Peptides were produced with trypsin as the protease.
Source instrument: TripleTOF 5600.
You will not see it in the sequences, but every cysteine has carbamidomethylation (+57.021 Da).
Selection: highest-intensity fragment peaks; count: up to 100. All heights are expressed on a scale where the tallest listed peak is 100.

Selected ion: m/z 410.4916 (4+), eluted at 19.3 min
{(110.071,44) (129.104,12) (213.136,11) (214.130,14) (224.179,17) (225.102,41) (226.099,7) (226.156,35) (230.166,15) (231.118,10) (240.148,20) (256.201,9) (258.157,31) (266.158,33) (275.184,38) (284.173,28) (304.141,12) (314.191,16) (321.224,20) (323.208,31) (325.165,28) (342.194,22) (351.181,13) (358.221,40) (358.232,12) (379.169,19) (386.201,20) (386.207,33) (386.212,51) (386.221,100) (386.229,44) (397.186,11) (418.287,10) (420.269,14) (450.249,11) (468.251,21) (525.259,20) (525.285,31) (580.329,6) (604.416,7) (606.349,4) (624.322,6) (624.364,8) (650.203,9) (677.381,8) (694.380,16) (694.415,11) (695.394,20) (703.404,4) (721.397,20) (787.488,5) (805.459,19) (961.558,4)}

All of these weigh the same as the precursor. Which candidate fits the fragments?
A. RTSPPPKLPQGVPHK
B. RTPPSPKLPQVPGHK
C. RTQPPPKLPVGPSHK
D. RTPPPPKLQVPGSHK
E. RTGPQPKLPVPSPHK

C
The b and y ions that match come to 3 for A, 2 for B, 10 for C, 3 for D and 3 for E.

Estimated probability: 0.99
Labelled peaks:
386.212	b3
110.071	imm H
386.229	y11+++
358.221	a3
258.157	b2
323.208	internal-PPK
525.285	y5
284.173	y2
468.251	y4
721.397	y7
240.148	b2-H2O
379.169	internal-GPSH
805.459	b7
314.191	y12++++
230.166	a2
129.104	y1-H2O
450.249	y4-H2O
677.381	b6
580.329	b5